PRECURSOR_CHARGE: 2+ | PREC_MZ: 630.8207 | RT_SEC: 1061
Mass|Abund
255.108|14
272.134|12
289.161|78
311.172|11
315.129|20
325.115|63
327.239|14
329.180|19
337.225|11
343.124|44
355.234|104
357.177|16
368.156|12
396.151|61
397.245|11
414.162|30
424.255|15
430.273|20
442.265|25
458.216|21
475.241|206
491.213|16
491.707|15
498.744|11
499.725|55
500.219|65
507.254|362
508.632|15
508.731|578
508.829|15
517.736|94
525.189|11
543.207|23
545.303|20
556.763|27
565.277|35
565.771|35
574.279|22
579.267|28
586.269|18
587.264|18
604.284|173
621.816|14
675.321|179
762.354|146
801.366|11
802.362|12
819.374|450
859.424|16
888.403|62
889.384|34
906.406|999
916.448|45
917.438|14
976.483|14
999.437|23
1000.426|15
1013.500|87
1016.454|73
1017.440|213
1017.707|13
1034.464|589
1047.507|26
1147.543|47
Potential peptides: {"LLQSGSAEWNR": "99%"}
Elemental formula: C54H85N17O18
Calculated monoisotopic mass: 1259.6258 Da
Error: +0.8 ppm
Intensity explained: 77%
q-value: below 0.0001
Order taken from the database: N10-R11
Fragment ions: 272.134 -> y2-NH3, 289.161 -> y2, 311.172 -> internal LQS-H2O, 327.239 -> a3, 329.180 -> internal LQS, 337.225 -> b3-H2O, 355.234 -> b3, 424.255 -> b4-H2O, 442.265 -> b4, 458.216 -> y3-NH3, 475.241 -> y3, 508.731 -> y9-H2O(2+), 517.736 -> y9(2+), 565.277 -> y10-H2O(2+), 574.279 -> y10(2+), 586.269 -> y4-H2O, 604.284 -> y4, 621.816 -> p-H2O(2+), 675.321 -> y5, 762.354 -> y6, 801.366 -> y7-H2O, 819.374 -> y7, 888.403 -> y8-H2O, 889.384 -> y8-NH3, 906.406 -> y8, 1016.454 -> y9-H2O, 1017.440 -> y9-NH3, 1034.464 -> y9, 1147.543 -> y10

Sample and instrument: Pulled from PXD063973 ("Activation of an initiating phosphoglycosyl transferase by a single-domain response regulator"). Taxon: Myxococcus xanthus DK 1622. Conditions of this sample: strain: DK1622 background; material: cells. Digestion protease: trypsin. Instrument and fragmentation method: Orbitrap Exploris 480, HCD.